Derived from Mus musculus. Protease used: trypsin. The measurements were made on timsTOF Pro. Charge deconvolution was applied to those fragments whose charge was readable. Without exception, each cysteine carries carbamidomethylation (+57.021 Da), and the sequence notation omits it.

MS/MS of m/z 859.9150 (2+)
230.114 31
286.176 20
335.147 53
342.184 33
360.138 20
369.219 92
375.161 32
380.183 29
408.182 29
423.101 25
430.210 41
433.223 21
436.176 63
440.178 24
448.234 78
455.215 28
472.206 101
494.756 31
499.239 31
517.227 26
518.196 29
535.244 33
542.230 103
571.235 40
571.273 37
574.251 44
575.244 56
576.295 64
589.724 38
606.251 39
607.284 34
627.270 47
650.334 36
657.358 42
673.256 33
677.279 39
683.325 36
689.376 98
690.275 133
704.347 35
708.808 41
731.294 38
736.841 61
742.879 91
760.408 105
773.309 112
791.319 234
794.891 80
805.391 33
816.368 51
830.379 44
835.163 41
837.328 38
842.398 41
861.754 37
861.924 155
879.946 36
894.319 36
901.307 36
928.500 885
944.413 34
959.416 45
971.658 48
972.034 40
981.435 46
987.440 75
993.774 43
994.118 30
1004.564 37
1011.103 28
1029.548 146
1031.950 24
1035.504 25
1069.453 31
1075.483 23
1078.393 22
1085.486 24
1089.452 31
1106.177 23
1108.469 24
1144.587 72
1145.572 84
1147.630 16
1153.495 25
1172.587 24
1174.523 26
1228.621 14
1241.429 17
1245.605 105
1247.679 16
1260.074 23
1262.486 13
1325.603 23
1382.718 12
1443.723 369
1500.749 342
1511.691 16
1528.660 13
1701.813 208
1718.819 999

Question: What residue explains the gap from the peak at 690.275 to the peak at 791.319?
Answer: The interval measures 101.044 and matches threonine (T), residue mass 101.048.

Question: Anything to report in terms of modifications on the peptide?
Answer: The answer is no.

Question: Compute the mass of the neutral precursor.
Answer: 1717.815 Da, where the mass equals 2 times (m/z − 1.00728).

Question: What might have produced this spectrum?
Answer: MSGPTTDTPAAIQICR
Estimated probability: 0.99
Could also be: none in contention

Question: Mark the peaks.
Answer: y2 335.147, y3 448.234, y4 576.295, y5 689.376, y6 760.408, y8 928.500, y9 1029.548, y10 1144.587, y11 1245.605, y13 1443.723, y14 1500.749, b6 575.244, b7 690.275, b8 791.319, b10 959.416, y11-NH3 1228.621, b8-H2O 773.309, precursor 1718.819

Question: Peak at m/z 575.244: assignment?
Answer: That's b6 at m/z 575.244, in other words the first 6 residues (MSGPTT), charge 1+.

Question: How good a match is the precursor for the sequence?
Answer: Using the theoretical m/z of 859.9136, one obtains an error of +1.6 ppm.